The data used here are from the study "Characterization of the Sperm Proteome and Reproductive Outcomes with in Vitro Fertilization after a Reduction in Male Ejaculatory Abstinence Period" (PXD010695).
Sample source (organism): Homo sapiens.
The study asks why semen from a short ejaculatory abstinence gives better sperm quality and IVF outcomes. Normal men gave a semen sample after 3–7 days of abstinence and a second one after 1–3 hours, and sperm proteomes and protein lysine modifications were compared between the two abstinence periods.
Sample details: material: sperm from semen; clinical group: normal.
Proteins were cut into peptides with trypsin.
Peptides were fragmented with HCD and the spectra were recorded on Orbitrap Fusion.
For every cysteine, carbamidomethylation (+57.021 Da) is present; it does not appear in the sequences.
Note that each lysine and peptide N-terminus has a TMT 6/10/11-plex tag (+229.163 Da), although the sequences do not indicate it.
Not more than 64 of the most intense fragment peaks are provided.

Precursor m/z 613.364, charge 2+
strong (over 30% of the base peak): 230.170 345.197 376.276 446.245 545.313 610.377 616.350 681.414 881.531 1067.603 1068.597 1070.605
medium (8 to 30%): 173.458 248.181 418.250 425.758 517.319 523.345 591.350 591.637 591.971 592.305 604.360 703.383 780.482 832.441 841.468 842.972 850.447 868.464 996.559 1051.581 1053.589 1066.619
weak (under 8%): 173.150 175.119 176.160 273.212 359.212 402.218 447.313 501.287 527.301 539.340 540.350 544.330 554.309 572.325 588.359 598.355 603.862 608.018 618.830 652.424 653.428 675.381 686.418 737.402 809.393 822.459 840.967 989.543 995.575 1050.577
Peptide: DTVASFK
Confidence: 99%
Mods: only the fixed ones; Matched intensity: 49%; Cleavages seen: 6 of 6; Protein's organism: Homo sapiens; Observed mass: 1224.713 Da; Stretches of unproven order: none
Peak assignments: [(230.170, "whole tag"), (681.414, "y4"), (345.197, "b1"), (376.276, "y1"), (610.377, "y3"), (616.350, "b4"), (545.313, "b3"), (881.531, "y6"), (446.245, "b2"), (604.360, "precursor-18(2+)"), (703.383, "b5"), (780.482, "y5"), (523.345, "y2"), (517.319, "a3"), (850.447, "b6"), (418.250, "a2"), (832.441, "b6-18"), (822.459, "a6"), (527.301, "b3-18"), (588.359, "a4")]